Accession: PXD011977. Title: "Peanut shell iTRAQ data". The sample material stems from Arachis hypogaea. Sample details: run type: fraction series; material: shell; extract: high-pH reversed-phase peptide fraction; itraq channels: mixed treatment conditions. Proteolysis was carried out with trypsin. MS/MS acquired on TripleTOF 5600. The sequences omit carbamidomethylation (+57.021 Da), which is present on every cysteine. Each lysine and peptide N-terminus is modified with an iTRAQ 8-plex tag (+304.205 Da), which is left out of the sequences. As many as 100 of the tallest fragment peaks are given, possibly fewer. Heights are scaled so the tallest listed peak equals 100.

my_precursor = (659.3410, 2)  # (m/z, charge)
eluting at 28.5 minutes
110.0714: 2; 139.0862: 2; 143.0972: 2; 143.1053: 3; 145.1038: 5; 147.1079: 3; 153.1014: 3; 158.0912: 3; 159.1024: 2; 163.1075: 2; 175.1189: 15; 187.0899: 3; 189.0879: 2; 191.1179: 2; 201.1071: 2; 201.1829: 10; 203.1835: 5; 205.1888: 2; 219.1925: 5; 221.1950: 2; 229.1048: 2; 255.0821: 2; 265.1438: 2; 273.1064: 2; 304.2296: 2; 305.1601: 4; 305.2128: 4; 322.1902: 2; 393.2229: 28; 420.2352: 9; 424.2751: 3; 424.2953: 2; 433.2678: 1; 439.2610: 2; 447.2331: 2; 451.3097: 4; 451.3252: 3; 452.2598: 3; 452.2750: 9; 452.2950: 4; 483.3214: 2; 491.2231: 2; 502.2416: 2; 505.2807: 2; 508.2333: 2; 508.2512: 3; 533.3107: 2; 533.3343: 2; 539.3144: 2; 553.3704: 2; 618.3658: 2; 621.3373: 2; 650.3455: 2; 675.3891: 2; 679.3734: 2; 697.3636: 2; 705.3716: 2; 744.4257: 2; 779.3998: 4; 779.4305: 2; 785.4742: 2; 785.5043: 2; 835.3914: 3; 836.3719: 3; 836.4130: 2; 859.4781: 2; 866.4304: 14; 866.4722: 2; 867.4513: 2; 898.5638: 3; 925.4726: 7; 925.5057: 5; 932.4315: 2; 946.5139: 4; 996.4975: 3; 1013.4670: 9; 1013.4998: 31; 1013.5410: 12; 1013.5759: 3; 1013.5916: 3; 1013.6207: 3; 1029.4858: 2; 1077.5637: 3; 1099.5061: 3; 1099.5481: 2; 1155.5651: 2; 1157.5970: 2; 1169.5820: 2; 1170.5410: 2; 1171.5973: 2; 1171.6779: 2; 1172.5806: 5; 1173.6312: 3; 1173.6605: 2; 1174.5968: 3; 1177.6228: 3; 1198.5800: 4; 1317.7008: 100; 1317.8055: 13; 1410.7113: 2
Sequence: FSGTIDAFR
Confidence: almost certain, 99%
Could also be: none close
Mods: only the fixed ones; Formula: C53[13C]7H92N15[15N]O17; Backbone bonds with an ion: 7 of 8; Taxon: Arachis hypogaea; Residues the ladder does not order: G3-T4
Ions assigned: 175.1189 [y1] | 322.1902 [y2] | 393.2229 [y3] | 508.2512 [y4] | 621.3373 [y5] | 779.3998 [y7] | 866.4304 [y8] | 452.2750 [b1] | 539.3144 [b2] | 925.5057 [b6] | 158.0912 [y1-NH3] | 305.1601 [y2-NH3] | 491.2231 [y4-NH3] | 679.3734 [b4-H2O] | 650.3455 [precursor-H2O++] | 305.2128 [tag ion]